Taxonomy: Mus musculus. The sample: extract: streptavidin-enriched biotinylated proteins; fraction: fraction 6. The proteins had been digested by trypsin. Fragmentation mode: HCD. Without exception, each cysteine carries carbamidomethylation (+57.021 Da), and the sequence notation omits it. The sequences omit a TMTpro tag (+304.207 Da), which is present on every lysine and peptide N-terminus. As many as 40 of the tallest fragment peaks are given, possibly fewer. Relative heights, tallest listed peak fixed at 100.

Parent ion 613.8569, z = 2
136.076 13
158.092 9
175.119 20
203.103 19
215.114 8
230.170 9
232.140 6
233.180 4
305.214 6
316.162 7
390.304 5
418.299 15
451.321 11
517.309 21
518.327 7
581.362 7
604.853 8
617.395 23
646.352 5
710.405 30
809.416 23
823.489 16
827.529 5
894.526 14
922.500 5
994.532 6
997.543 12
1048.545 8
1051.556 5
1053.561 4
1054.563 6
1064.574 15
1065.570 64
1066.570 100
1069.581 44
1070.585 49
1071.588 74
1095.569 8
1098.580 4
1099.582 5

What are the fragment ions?
175.119  y1 +R
232.140  y2 +G
517.309  y5 +LAT
646.352  y6 +E
809.416  y7 +Y
418.299  b1 +L
581.362  b2 +Y
710.405  b3 +E
823.489  b4 +L
894.526  b5 +A
158.092  y1-NH3
215.114  y2-NH3
316.162  y3-NH3
390.304  a1
604.853  p-H2O++
136.076  immonium Y
305.214  intact tag

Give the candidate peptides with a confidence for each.
LYELATGR
Confidence: confident

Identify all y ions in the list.
y1, y2, y5, y6 and y7.

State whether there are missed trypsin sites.
Count: 0.

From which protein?
Dual specificity mitogen-activated protein kinase kinase 4 (Map2k4, P47809), residues 295 to 302.